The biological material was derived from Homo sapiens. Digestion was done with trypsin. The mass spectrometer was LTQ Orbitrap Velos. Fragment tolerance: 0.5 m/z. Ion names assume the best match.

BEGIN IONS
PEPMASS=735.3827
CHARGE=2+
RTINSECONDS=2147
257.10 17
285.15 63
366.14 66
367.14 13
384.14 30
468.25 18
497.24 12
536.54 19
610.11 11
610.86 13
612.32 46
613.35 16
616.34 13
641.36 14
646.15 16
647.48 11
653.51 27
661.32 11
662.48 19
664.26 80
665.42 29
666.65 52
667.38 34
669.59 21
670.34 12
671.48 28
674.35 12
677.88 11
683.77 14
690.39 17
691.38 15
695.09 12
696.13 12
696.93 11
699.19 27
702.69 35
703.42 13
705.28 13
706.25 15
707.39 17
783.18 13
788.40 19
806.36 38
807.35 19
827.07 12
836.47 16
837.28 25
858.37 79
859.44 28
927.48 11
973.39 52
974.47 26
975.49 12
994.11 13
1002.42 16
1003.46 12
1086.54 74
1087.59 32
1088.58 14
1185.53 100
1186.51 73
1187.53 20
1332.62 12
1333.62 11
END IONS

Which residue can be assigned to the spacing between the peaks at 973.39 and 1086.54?
Gap 113.15: leucine or isoleucine (L/I), residue mass 113.08.

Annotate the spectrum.
468.25 (y4), 664.26 (y6), 858.37 (y8), 973.39 (y9), 1086.54 (y10), 1185.53 (y11), 1332.62 (y12), 666.65 (y12^2), 285.15 (b2), 384.14 (b3), 497.24 (b4), 612.32 (b5), 806.36 (b7), 1002.42 (b9), 662.48 (b12^2), 366.14 (b3-18), 788.40 (b7-18), 257.10 (a2), 367.14 (b3-18 iso1), 613.35 (b5 iso1), 665.42 (y6 iso1), 807.35 (b7 iso1), 859.44 (y8 iso1), 974.47 (y9 iso1), 1003.46 (b9 iso1), 1087.59 (y10 iso1), 1186.51 (y11 iso1), 1333.62 (y12 iso1)

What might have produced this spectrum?
HFVIDGHPVSFSK, probability 99%